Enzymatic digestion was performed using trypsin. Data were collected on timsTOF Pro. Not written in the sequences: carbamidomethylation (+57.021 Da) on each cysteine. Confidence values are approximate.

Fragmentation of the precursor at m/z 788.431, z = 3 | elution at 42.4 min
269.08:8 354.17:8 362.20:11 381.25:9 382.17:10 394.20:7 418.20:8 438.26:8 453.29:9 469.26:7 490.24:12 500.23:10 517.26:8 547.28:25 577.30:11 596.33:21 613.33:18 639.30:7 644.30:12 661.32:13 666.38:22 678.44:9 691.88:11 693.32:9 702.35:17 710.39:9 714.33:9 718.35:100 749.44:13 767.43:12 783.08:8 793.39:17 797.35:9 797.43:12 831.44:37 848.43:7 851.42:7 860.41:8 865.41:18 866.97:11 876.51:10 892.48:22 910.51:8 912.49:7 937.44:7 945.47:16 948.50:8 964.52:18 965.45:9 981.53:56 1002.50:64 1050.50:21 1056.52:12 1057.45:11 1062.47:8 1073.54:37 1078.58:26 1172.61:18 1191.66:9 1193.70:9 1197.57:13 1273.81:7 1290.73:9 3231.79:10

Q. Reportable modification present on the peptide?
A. No, there is none to report.

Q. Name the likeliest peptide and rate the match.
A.
- LASLNNPSIAPIVAGNLGNGQNTK, 99%

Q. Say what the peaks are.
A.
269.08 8 unassigned
354.17 8 unassigned
362.20 11 y3
381.25 9 internal APIV
382.17 10 unassigned
394.20 7 unassigned
418.20 8 unassigned
438.26 8 unassigned
453.29 9 unassigned
469.26 7 unassigned
490.24 12 unassigned
500.23 10 unassigned
517.26 8 unassigned
547.28 25 y5
577.30 11 unassigned
596.33 21 unassigned
613.33 18 b6
639.30 7 unassigned
644.30 12 y6-NH3
661.32 13 y6
666.38 22 unassigned
678.44 9 unassigned
691.88 11 y14^2
693.32 9 unassigned
702.35 17 unassigned
710.39 9 b7
714.33 9 unassigned
718.35 100 y7
749.44 13 unassigned
767.43 12 unassigned
783.08 8 unassigned
793.39 17 unassigned
797.35 9 unassigned
797.43 12 b8
831.44 37 y8
848.43 7 unassigned
851.42 7 unassigned
860.41 8 unassigned
865.41 18 unassigned
866.97 11 y18-H2O^2
876.51 10 unassigned
892.48 22 b9-H2O
910.51 8 b9
912.49 7 unassigned
937.44 7 unassigned
945.47 16 y9
948.50 8 unassigned
964.52 18 b10-NH3
965.45 9 unassigned
981.53 56 b10
1002.50 64 y10
1050.50 21 unassigned
1056.52 12 y11-NH3
1057.45 11 unassigned
1062.47 8 unassigned
1073.54 37 y11
1078.58 26 b11
1172.61 18 y12
1191.66 9 b12
1193.70 9 unassigned
1197.57 13 unassigned
1273.81 7 unassigned
1290.73 9 b13
3231.79 10 unassigned

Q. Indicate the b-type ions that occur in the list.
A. b6, b7, b8, b9, b10, b11, b12 and b13.

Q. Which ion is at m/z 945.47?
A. For m/z 945.47, the assignment is y9: the last 9 residues (NLGNGQNTK), charge 1+.

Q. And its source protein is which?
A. SusC-like TonB-dependent receptor (Fjoh_3525, A5FE36), residues 761 to 784.

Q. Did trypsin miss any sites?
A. There are none.